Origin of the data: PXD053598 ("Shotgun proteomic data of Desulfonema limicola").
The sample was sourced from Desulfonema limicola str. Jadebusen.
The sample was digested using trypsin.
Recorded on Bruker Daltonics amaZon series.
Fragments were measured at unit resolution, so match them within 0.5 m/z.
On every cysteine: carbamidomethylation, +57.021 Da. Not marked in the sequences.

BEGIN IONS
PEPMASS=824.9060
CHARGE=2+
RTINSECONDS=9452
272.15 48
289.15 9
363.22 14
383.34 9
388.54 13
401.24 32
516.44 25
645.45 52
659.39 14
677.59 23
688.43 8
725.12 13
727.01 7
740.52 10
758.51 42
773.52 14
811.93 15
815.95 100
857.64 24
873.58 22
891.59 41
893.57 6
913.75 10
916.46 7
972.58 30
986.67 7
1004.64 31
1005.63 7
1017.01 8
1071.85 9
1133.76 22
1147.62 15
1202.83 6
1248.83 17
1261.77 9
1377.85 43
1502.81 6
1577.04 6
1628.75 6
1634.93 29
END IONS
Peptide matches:
1) SLFVMVDVIEDEPR | near certain, 99%
Modifications: none
Elemental formula: C73H117N17O24S
Calculated monoisotopic mass: 1647.8178 Da
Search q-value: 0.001
From protein: Uncharacterized protein (dnl_04370, A0A975B3P2)
Residues: 64-77
Order taken from the database: S1-L2, F3-V4, P13-R14
Fragment annotation: 272.15 -> y2 | 383.34 -> y3-H2O | 401.24 -> y3 | 516.44 -> y4 | 645.45 -> y5 | 659.39 -> b6-H2O | 677.59 -> b6 | 725.12 -> y12 2+ | 740.52 -> y6-H2O | 758.51 -> y6 | 815.95 -> parent-H2O 2+ | 857.64 -> y7 | 873.58 -> b8-H2O | 891.59 -> b8 | 972.58 -> y8 | 986.67 -> b9-H2O | 1004.64 -> b9 | 1005.63 -> b9 isotope | 1071.85 -> y9 | 1133.76 -> b10 | 1202.83 -> y10 | 1248.83 -> b11 | 1377.85 -> b12